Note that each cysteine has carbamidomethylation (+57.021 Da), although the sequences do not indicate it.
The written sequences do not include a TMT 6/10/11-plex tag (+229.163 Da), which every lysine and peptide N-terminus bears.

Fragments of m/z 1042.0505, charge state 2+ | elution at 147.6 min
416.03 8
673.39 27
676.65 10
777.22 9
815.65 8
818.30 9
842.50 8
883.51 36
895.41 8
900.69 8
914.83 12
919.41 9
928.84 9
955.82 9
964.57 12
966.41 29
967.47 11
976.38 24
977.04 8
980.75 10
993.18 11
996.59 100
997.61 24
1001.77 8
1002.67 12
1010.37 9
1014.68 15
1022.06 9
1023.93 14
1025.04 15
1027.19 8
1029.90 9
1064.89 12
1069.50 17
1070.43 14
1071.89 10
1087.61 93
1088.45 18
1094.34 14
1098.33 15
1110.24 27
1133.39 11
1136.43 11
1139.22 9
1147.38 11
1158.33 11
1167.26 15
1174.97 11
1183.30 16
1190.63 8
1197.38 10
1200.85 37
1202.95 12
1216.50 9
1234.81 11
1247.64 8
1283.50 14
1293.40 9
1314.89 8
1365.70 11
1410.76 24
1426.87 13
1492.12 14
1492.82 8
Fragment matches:
y12 1087.61
y13 +L 1200.85
y15 +PL 1410.76
b5 673.39
b7 +PL 883.51
b8 +L 996.59
y12-H2O 1069.50
b11-H2O 1247.64
b8 isotope 997.61
y12-H2O isotope 1070.43
y12 isotope 1088.45
ID: MGSPAPLLPGDLLGGGSDSI
Probability correct: 90%
Modifications: only the fixed ones
Theoretical neutral mass: 2082.0870 Da
Matched intensity: 39%
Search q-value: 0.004
Residues whose order the peaks leave open: M1-A5, P6-L7, P9-I20

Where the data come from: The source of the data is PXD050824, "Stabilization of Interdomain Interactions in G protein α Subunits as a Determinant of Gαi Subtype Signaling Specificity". The origin of the sample is Homo sapiens. Digestion of the proteins employed trypsin. Which instrument and fragmentation? Orbitrap Fusion and CID. Expect fragment mass errors of up to 0.5 m/z.